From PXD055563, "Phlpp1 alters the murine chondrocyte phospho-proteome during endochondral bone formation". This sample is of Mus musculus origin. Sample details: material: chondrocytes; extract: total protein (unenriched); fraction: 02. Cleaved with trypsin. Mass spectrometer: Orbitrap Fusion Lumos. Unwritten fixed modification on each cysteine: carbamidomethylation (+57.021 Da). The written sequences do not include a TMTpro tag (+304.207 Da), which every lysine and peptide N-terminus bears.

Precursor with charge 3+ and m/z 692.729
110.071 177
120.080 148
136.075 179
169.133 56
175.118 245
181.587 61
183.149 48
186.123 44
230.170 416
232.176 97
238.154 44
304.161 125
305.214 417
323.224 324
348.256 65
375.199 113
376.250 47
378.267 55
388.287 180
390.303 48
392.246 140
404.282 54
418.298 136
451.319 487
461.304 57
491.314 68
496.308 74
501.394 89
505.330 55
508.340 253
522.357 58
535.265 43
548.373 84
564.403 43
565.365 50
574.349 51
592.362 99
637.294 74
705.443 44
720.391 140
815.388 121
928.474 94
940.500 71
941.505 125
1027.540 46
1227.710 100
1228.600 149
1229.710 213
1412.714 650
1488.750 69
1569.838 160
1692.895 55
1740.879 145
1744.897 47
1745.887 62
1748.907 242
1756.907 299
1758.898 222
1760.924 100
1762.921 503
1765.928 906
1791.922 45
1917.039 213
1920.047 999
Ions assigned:
y(1) +K 451.319
y(2) +G 508.340
y(6) 940.500
b(1) +S 392.246
b(2) +V 491.314
b(3) +T 592.362
b(4) +L 705.443
b(3)-H2O 574.349
immonium F 120.080
immonium Y 136.075
whole tag 305.214
Suggested sequence: SVTLQFRPGYDGK - probable
Chemical formula: C82[13C]14H152N20[15N]4O26
Theoretical neutral mass: 2075.1661 Da
Bonds covered: 7 of 12
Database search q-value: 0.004
Protein: Protein sidekick-2 (Sdk2, Q6V4S5)
Location: 1012-1024
Organism: Mus musculus
Order not shown by the fragments: Q5-R7, P8-D11